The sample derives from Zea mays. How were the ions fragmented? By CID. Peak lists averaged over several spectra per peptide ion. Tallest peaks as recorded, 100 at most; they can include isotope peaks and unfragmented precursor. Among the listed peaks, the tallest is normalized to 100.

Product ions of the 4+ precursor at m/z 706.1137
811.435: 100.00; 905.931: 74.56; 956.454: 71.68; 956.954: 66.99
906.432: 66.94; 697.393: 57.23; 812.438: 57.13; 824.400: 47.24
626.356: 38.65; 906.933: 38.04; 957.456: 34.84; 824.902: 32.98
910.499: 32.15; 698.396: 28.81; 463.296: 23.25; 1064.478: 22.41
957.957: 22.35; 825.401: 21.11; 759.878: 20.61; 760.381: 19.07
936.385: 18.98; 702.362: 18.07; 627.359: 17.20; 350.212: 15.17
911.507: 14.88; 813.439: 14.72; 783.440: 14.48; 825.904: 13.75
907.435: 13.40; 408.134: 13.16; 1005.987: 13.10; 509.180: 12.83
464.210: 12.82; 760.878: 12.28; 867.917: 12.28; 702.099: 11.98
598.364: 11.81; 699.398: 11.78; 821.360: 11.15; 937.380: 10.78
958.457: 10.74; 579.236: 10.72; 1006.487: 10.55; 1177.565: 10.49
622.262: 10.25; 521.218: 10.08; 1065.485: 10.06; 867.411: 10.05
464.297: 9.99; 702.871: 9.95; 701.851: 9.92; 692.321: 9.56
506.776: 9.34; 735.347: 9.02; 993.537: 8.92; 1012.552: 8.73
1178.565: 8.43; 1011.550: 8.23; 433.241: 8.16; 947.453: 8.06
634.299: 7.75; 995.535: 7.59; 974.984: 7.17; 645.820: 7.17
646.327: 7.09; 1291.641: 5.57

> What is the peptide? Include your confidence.
VHLIYANVTYEDILLKDELDDMAK
Reliability: 0.99

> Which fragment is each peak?
y4+ = 464.21; y5+ = 579.24; y6+ = 692.32; y7+ = 821.36; y8+ = 936.39; y9+ = 1064.48; y10+ = 1177.57; y11++ = 645.82; y12++ = 702.36; y13++ = 759.88; y14++ = 824.40; y15++ = 905.93; y16++ = 956.45; y17++ = 1005.99; b3+ = 350.21; b4+ = 463.30; b5+ = 626.36; b6+ = 697.39; b7+ = 811.44; b8+ = 910.50; b9+ = 1011.55; y16-H2O++ = 947.45; b9-H2O+ = 993.54; a5+ = 598.36; a7+ = 783.44; parent-NH3++++ = 701.85; YED internal = 408.13; TYED internal = 509.18; YEDI internal = 521.22; b4+ 13C = 464.30; b5+ 13C = 627.36; y11++ 13C = 646.33; b6+ 13C = 698.40; b6+ 13C2 = 699.40; parent-NH3++++ 13C = 702.10; y12++ 13C = 702.87; y13++ 13C = 760.38; y13++ 13C2 = 760.88; b7+ 13C = 812.44; b7+ 13C2 = 813.44; y14++ 13C = 824.90; y14++ 13C2 = 825.40; y14++ 13C3 = 825.90; y15++ 13C = 906.43; y15++ 13C2 = 906.93; y15++ 13C3 = 907.44; b8+ 13C = 911.51; y8+ 13C = 937.38; y16++ 13C = 956.95; y16++ 13C2 = 957.46; y16++ 13C3 = 957.96; y17++ 13C = 1006.49; b9+ 13C = 1012.55; y9+ 13C = 1065.49; y10+ 13C = 1178.57